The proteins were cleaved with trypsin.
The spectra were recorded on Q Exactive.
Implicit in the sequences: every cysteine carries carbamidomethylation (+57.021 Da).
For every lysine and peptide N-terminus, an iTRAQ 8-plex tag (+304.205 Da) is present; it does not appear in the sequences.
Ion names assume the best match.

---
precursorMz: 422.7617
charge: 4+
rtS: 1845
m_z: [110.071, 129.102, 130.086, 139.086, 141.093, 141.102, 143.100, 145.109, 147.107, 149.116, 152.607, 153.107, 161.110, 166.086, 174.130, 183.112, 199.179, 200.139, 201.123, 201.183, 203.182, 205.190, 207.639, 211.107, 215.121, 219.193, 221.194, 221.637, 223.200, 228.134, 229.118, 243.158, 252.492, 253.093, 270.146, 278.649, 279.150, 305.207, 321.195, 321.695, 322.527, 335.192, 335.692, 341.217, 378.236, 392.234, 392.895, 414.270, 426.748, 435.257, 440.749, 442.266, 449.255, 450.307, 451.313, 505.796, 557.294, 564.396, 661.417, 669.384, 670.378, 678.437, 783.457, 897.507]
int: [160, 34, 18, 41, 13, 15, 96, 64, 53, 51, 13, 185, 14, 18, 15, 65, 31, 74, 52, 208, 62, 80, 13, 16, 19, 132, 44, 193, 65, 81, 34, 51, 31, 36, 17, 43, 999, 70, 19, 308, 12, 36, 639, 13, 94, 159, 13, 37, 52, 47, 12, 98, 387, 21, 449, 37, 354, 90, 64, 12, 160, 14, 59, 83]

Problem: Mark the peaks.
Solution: 110.071 [imm H] | 200.139 [internal-IN-CO] | 201.123 [internal-DI-CO] | 221.637 [b1++] | 228.134 [internal-IN] | 229.118 [internal-DI] | 270.146 [b2-H2O++] | 279.150 [b2++] | 305.207 [whole tag] | 335.692 [b3++] | 341.217 [internal-IIN] | 392.234 [b4++] | 414.270 [a1] | 442.266 [b1] | 449.255 [b5++] | 451.313 [y1] | 505.796 [b6++] | 557.294 [b2] | 564.396 [y2] | 661.417 [y3-NH3] | 670.378 [b3] | 678.437 [y3] | 783.457 [b4] | 897.507 [b5]

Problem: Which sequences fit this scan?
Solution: HDIININLK
Probability correct: 99%
Not ruled out: none close

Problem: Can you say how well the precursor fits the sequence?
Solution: The error is -3.9 ppm relative to the theoretical m/z of 422.7633.

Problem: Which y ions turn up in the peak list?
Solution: y1, y2 and y3.

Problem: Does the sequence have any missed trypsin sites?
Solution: None were missed.

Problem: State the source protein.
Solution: Glutathione S-transferase omega (A0A5A4CXX0), residues 16 to 24 (not unique: other genes encoding it, 1).